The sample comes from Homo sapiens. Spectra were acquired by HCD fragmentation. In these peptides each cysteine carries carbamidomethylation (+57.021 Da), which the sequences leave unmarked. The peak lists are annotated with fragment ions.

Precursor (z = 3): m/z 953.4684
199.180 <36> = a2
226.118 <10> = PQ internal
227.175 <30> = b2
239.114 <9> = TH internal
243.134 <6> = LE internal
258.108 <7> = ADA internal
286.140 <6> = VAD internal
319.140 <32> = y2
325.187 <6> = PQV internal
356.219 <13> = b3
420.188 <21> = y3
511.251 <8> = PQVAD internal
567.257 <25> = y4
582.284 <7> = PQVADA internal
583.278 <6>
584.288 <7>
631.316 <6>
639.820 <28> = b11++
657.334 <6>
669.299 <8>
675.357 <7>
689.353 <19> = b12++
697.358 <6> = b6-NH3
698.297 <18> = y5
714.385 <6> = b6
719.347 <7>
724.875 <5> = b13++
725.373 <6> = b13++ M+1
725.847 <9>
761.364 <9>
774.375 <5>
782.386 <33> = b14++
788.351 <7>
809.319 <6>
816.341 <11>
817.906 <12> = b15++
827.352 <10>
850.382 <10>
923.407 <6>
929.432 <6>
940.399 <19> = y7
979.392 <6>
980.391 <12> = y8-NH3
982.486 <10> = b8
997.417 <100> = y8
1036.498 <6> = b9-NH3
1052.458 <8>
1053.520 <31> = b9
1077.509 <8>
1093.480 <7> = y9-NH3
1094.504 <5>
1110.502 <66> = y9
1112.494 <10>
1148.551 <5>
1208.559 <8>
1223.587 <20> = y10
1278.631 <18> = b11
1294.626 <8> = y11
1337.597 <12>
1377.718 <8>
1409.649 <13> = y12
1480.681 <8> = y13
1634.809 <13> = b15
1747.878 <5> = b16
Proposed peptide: LLEMNLMHAPQVADAILGNQMFTHY picked at isotope +1
Probability correct: 0.90
Mods: none
Backbone bonds with an ion: 17 of 24
Protein match: Clathrin heavy chain 1 (CLTC, Q00610)
Position in protein: 584-608